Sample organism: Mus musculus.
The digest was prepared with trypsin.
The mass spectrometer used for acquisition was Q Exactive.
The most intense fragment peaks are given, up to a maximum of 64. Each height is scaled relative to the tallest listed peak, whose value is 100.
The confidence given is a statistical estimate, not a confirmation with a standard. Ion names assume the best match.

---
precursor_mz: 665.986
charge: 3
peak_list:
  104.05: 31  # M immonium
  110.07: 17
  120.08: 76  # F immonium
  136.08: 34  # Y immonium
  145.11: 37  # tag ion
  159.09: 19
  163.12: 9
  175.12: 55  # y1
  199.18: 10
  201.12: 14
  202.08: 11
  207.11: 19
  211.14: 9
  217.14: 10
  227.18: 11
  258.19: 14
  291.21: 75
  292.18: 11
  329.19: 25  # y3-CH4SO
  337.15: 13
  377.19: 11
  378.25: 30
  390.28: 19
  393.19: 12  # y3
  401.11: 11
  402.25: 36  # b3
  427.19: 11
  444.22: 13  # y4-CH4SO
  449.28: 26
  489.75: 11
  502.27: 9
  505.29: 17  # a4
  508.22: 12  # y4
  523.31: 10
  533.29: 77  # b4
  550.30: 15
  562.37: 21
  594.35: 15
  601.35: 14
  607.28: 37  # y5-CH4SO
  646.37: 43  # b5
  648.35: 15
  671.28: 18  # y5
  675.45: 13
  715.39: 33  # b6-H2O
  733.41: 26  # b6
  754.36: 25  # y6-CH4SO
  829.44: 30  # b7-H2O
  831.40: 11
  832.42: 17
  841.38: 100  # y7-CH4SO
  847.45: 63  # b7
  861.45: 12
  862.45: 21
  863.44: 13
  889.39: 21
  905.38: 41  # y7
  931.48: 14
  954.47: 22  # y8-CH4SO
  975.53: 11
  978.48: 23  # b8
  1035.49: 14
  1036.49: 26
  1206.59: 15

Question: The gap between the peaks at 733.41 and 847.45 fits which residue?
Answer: Subtraction gives 114.04, which matches the residue mass of asparagine (N) (114.04).

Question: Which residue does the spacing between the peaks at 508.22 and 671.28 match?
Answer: The residue matching the gap of 163.06 is tyrosine (Y), residue mass 163.06.

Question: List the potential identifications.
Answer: [+144.1021]-TVGMLSNMISFYDM[+15.9949]AR
ID confidence: very high, 99%